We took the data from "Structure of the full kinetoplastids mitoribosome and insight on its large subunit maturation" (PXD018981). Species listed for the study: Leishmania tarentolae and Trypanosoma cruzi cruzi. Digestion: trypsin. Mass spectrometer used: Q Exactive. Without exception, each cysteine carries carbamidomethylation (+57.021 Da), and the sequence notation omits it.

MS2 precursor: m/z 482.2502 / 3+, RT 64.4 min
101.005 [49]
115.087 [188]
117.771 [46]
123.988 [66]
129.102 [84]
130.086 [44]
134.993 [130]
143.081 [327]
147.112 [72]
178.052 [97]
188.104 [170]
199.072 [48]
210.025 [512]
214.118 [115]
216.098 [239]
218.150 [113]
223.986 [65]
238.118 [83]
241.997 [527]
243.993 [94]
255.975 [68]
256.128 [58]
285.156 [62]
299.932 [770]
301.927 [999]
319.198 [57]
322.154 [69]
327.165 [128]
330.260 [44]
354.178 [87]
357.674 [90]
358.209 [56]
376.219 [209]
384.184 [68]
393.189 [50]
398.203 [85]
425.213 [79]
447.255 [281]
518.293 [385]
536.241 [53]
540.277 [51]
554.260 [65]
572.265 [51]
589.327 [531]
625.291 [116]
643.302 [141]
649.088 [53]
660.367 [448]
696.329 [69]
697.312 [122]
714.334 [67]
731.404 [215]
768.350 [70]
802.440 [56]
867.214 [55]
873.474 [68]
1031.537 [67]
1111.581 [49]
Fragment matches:
y1 +K	147.112
y2 +A	218.150
y3 +T	319.198
y4 +G	376.219
y5 +A	447.255
y6 +A	518.293
y7 +A	589.327
y8 +A	660.367
y9 +A	731.404
y10 +A	802.440
y11 +A	873.474
y13 +SA	1031.537
b2 +NT	216.098
b6	572.265
b7 +A	643.302
b8 +A	714.334
y1-H2O	129.102
y1-NH3	130.086
y4-H2O	358.209
y14-NH3	1111.581
b2-NH3	199.072
b6-H2O	554.260
b7-H2O	625.291
b8-H2O	696.329
b8-NH3	697.312
b9-NH3	768.350
a2	188.104
AA-CO internal	115.087
AA internal	143.081
AAA internal	214.118
PSA-H2O internal	238.118
PSA internal	256.128
AAAA internal	285.156
PSAA internal	327.165
PSAAA internal	398.203
Candidate peptides:
1. NTTPSAAAAAAAAGTAK (99%)
Molecular formula: C59H101N19O23
Calculated monoisotopic mass: 1443.7318 Da
Backbone bonds with an ion: 13 of 16
From protein: AMP-dependent synthetase/ligase domain-containing protein (C3747_41g67, A0A2V2X0Y5)
Protein positions: 20-36
Taxon: Trypanosoma cruzi
Peptide ends: one end was not made by the enzyme